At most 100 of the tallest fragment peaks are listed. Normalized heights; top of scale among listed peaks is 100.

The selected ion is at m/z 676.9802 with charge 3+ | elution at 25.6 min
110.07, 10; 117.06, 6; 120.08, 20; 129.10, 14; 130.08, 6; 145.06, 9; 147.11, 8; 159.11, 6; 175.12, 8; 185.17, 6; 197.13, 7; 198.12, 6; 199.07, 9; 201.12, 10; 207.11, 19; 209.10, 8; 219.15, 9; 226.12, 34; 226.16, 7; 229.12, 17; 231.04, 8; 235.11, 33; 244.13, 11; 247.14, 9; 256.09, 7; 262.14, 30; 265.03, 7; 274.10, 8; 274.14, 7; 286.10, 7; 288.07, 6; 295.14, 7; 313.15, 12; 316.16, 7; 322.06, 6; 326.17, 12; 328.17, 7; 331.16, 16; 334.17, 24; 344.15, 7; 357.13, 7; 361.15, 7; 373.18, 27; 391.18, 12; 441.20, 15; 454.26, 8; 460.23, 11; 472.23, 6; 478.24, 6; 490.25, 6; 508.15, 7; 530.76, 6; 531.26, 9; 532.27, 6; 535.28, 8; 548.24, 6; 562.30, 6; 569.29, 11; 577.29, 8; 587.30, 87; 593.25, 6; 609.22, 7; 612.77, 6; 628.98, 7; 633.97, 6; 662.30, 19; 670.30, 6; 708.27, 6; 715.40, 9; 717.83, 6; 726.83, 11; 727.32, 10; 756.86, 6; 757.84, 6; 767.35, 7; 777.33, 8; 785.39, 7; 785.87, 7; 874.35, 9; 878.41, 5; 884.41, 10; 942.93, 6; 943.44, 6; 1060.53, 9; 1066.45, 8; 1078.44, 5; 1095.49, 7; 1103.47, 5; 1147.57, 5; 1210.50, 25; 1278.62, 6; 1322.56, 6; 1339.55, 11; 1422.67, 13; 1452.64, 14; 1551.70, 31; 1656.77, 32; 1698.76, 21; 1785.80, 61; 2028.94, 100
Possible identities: {"GSVSFVIDC[Glutathione]TKPVEDK": "highly likely"}
Molecular formula: C85H137N21O32S2 | Precursor mass error: +0.4 ppm | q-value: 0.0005 | Neutral mass: 2027.919 Da
Labelled peaks: 120.08 -> F immonium; 129.10 -> y1-H2O; 130.08 -> y1-NH3; 145.06 -> b2; 147.11 -> y1; 197.13 -> internal-PV; 201.12 -> internal-ID-CO; 207.11 -> internal-SF-CO; 219.15 -> internal-FV-CO; 226.12 -> b3-H2O; 226.16 -> internal-KP; 229.12 -> internal-ID; 235.11 -> internal-SF; 244.13 -> b3; 247.14 -> internal-FV; 262.14 -> y2; 274.14 -> internal-SVS; 313.15 -> b4-H2O; 331.16 -> b4; 334.17 -> internal-VSF; 373.18 -> y3-H2O; 391.18 -> y3; 454.26 -> internal-KPVE; 478.24 -> b5; 490.25 -> y4; 569.29 -> y5-H2O; 577.29 -> b6; 587.30 -> y5; 612.77 -> y8^2; 715.40 -> y6; 717.83 -> y10-H2O^2; 726.83 -> y10^2; 767.35 -> y11-H2O^2; 884.41 -> b14^2; 942.93 -> y14^2; 1339.55 -> y9; 1452.64 -> y10; 1551.70 -> y11; 1698.76 -> y12; 1785.80 -> y13; 2028.94 -> parent

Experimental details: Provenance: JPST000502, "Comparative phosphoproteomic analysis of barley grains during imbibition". Proteins were digested with trypsin. The instrument used was TripleTOF 5600.